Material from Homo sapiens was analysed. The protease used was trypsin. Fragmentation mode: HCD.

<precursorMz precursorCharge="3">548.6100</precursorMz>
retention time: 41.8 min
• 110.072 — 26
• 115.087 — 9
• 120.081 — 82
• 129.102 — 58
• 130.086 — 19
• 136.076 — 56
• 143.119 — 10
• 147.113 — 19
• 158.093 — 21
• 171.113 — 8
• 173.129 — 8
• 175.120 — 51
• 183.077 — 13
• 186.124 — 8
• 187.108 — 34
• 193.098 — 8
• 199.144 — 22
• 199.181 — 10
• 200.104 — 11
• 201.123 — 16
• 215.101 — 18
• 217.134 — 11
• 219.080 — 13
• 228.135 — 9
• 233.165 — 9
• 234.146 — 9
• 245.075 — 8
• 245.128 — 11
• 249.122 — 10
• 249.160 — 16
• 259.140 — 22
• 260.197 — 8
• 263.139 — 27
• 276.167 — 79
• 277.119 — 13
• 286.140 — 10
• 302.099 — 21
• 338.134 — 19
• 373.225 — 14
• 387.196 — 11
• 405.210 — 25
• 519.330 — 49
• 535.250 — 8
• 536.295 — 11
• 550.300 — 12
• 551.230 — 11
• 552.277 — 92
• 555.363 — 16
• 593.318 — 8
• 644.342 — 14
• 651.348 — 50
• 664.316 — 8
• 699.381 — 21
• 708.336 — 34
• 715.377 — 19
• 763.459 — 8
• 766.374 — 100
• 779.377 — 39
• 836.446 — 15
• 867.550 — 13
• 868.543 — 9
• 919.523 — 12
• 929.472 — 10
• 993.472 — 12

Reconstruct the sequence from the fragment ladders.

A neutral mass of 1642.808 Da follows from the precursor at m/z 548.6100 with charge 3+.

The y ions, taken from the C-terminus, build up from water plus a proton (19.018):
y1 175.120: +156.102 = R
y2 276.167: +101.047 = T
y3 405.210: +129.043 = E
y4 552.277: +147.067 = F
y5 651.348: +99.071 = V
y6 766.374: +115.026 = D
From the last y ion up to MH+: 877.44 = a stretch of undetermined residues

The b-ion series, read from the N-terminus, with a start of 1.007 (one proton):
b ion 536.295: +535.288 = a stretch of undetermined residues
b ion 593.318: +57.023 = G
b ion 708.336: +115.018 = D
b ion 779.377: +71.041 = A
b ion 993.472: +214.095 = possibly D + V (order not shown)

Joining the ladders at b 779.377 and y 766.374: 99.07 = V

That gives <gap 535.288>GDAVDVFETR; these steps do not settle the rest.

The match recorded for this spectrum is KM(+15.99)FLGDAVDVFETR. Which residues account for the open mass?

- KM(+15.99)FL: calculated 535.283, observed 535.288
Whole peptide: calculated 1642.802 Da, measured 1642.808.

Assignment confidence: 0.99
Annotated peaks:
120.081  imm(F)
143.119  internal LG-28
158.093  y1-17
171.113  internal LG
175.120  y1
249.122  internal FE-28
259.140  y2-17
276.167  y2
277.119  internal FE
286.140  internal LGD
387.196  y3-18
405.210  y3
535.250  y4-17
536.295  b4
552.277  y4
593.318  b5
644.342  b6-64
651.348  y5
708.336  b6
715.377  b7-64
766.374  y6
779.377  b7
929.472  b9-64
993.472  b9